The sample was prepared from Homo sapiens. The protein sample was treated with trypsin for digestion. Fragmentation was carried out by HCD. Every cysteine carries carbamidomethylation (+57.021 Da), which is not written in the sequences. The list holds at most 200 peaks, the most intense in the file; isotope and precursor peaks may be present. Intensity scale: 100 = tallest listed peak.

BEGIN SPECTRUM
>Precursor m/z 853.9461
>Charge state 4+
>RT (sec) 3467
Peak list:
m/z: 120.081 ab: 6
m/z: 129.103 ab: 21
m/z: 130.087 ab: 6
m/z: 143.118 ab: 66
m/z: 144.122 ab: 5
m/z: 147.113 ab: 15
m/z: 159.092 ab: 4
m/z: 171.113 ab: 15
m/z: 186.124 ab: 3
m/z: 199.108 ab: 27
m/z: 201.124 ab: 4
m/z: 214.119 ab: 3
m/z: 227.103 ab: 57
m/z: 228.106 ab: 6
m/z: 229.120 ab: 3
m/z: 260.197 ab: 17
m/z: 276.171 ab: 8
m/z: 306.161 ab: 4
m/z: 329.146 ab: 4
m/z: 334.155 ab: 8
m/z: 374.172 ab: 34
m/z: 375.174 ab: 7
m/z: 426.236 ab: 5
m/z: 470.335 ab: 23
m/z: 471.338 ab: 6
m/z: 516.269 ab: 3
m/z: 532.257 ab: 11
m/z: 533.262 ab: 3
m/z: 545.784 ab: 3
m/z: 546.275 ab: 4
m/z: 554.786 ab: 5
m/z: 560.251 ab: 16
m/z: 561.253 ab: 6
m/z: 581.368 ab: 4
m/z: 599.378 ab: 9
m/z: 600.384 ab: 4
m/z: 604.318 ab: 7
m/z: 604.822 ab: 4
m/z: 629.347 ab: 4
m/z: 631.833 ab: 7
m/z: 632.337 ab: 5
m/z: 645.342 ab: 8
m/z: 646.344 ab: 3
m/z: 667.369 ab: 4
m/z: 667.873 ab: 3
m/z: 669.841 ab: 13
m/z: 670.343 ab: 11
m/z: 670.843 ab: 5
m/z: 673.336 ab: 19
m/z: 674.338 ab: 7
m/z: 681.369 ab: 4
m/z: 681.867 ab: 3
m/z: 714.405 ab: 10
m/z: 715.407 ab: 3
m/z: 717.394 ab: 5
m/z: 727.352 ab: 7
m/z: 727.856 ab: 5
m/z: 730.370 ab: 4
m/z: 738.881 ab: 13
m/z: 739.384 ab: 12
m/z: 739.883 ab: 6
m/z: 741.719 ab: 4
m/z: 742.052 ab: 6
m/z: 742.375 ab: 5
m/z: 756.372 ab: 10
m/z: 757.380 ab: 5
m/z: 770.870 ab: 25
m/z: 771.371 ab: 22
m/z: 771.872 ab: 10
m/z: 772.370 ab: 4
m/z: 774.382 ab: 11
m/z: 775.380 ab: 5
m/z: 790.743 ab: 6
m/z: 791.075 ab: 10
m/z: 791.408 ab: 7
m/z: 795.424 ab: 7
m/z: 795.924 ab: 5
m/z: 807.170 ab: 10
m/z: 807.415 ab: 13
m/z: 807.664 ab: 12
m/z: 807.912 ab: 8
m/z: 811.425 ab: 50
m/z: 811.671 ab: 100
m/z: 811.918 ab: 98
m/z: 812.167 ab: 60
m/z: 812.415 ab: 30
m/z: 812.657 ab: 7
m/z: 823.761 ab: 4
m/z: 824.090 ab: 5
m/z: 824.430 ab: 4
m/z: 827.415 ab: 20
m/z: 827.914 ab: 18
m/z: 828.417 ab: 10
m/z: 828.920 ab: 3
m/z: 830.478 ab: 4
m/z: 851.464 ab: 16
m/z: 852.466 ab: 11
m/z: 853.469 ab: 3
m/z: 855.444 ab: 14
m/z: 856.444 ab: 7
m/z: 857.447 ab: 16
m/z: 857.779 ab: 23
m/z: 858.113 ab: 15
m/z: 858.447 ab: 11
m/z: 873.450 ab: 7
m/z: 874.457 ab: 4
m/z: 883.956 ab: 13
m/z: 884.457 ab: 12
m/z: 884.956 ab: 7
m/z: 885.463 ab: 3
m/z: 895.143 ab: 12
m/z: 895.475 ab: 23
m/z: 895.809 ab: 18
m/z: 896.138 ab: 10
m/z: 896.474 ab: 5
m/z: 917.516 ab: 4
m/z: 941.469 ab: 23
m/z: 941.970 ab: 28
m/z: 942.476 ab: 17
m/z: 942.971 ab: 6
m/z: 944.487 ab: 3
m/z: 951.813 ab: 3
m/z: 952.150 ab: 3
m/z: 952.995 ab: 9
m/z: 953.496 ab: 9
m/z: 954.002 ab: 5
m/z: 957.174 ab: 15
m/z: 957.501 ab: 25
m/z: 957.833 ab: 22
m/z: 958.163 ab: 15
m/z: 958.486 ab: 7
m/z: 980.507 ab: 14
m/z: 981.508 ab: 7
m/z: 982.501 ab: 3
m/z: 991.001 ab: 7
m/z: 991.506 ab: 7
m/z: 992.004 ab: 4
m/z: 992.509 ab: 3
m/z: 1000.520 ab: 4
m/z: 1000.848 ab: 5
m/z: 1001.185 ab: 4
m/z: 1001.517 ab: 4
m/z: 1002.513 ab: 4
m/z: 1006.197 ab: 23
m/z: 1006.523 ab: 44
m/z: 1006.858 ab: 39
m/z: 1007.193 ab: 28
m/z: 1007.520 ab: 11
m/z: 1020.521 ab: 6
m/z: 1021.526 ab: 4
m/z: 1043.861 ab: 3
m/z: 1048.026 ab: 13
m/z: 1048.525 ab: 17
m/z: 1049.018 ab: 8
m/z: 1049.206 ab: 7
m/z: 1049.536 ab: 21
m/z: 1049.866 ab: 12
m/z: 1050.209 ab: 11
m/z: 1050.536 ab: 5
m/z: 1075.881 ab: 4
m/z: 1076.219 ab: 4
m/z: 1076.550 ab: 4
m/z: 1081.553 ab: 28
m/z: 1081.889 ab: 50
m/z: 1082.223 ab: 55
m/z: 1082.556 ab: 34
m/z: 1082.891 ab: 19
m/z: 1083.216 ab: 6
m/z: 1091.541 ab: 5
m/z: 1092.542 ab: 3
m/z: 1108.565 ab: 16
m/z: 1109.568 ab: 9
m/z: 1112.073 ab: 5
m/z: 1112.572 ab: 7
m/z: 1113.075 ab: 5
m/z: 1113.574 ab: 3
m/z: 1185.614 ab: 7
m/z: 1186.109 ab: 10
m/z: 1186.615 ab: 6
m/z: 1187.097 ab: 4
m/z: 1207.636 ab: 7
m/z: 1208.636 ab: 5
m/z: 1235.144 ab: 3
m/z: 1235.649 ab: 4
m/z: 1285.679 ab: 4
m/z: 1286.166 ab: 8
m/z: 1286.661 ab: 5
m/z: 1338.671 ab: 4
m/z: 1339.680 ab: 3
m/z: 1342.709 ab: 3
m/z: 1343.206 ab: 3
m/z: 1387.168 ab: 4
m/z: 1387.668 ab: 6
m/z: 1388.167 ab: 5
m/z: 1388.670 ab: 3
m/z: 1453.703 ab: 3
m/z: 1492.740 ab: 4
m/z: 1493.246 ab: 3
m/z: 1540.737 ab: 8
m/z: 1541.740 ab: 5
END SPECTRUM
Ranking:
#1 GIPEFWLTVFKNVDLLSDMVQEHDEPILK	99%
Mods: none
Formula: C158H242N36O46S
Theoretical neutral mass: 3411.7425 Da
Error: +3.8 ppm
Share of listed intensity explained: 68%
Source protein: Nucleosome assembly protein 1-like 1 (NAP1L1, P55209)
Species: Homo sapiens
Observed mass: 3411.755 Da
Order not shown by the fragments: G1-I2, P26-I27
Peak assignments: 143.118 [a2], 227.103 [internal-PE], 1082.223 [y27(3+) iso2], 1081.889 [y27(3+) iso1], 1006.523 [y25(3+) iso1], 1006.858 [y25(3+) iso2], 1082.556 [y27(3+) iso3], 374.172 [internal-PEF], 941.970 [y16(2+) iso1], 1081.553 [y27(3+)], 1007.193 [y25(3+) iso3], 199.108 [internal-PE-CO], 957.501 [y24(3+) iso1], 770.870 [y13(2+)], 470.335 [y4], 895.475 [y23(3+) iso1], 1006.197 [y25(3+)], 857.779 [y22(3+) iso1], 941.469 [y16(2+)], 771.371 [y13(2+) iso1], 957.833 [y24(3+) iso2], 129.103 [y1-H2O], 1049.536 [y26(3+) iso1], 827.415 [y14(2+)], 673.336 [internal-PEFWL], 895.809 [y23(3+) iso2], 827.914 [y14(2+) iso1], 260.197 [y2], 1048.525 [y18(2+) iso1], 942.476 [y16(2+) iso2], 560.251 [internal-PEFW], 857.447 [y22(3+)], 851.464 [y7], 1108.565 [y9], 957.174 [y24(3+)], 958.163 [y24(3+) iso3], 858.113 [y22(3+) iso2], 147.113 [y1], 171.113 [b2], 980.507 [y8], 1048.026 [y18(2+)], 883.956 [y15(2+)], 669.841 [y11(2+)], 1049.866 [y26(3+) iso2], 884.457 [y15(2+) iso1], 895.143 [y23(3+)], 774.382 [internal-PEFWLT], 852.466 [y7 iso1], 858.447 [y22(3+) iso3], 1050.209 [y26(3+) iso3], 670.343 [y11(2+) iso1], 771.872 [y13(2+) iso2], 791.075 [y20(3+) iso1], 896.138 [y23(3+) iso3], 714.405 [y6], 828.417 [y14(2+) iso2], 1186.109 [y20(2+) iso1], 599.378 [y5], 1109.568 [y9 iso1], 1049.018 [y18(2+) iso2], 1540.737 [y13], 334.155 [internal-FW], 276.171 [internal-FK], 1049.206 [y26(3+)], 791.408 [y20(3+) iso2], 375.174 [internal-PEF iso1], 674.338 [internal-PEFWL iso1], 1207.636 [y10], 884.956 [y15(2+) iso2], 991.001 [y17(2+)], 981.508 [y8 iso1], 1112.572 [y19(2+) iso1], 991.506 [y17(2+) iso1], 604.318 [y10(2+)], 1185.614 [y20(2+)], 727.352 [y12(2+)], 942.971 [y16(2+) iso3], 742.052 [y19(3+) iso1], 1186.615 [y20(2+) iso2], 790.743 [y20(3+)], 471.338 [y4 iso1], 228.106 [internal-PE iso1], 120.081 [F immonium], 130.087 [y1-NH3], 561.253 [internal-PEFW iso1], 1541.740 [y13 iso1], 1091.541 [y9-NH3], 426.236 [y7(2+)], 775.380 [internal-PEFWLT iso1], 1112.073 [y19(2+)], 824.090 [y21(3+) iso1], 727.856 [y12(2+) iso1], 144.122 [a2 iso1], 670.843 [y11(2+) iso2], 1113.075 [y19(2+) iso2], 1208.636 [y10 iso1], 554.786 [y9(2+)], 823.761 [y21(3+)], 741.719 [y19(3+)], 604.822 [y10(2+) iso1], 1235.649 [y21(2+) iso1], 546.275 [y9-NH3(2+)], 581.368 [y5-H2O], 992.004 [y17(2+) iso2], 600.384 [y5 iso1], 201.124 [internal-TV], 159.092 [W immonium], 329.146 [internal-NVD], 306.161 [internal-FW-CO], 1338.671 [y11], 824.430 [y21(3+) iso2], 772.370 [y13(2+) iso3], 944.487 [b8], 853.469 [y7 iso2], 715.407 [y6 iso1], 885.463 [y15(2+) iso3], 1092.542 [y9-NH3 iso1], 545.784 [y9-H2O(2+)], 1235.144 [y21(2+)], 1113.574 [y19(2+) iso3], 1453.703 [y12], 992.509 [y17(2+) iso3], 229.120 [internal-DL], 214.119 [internal-NV], 1339.680 [y11 iso1], 828.920 [y14(2+) iso3], 186.124 [internal-NV-CO]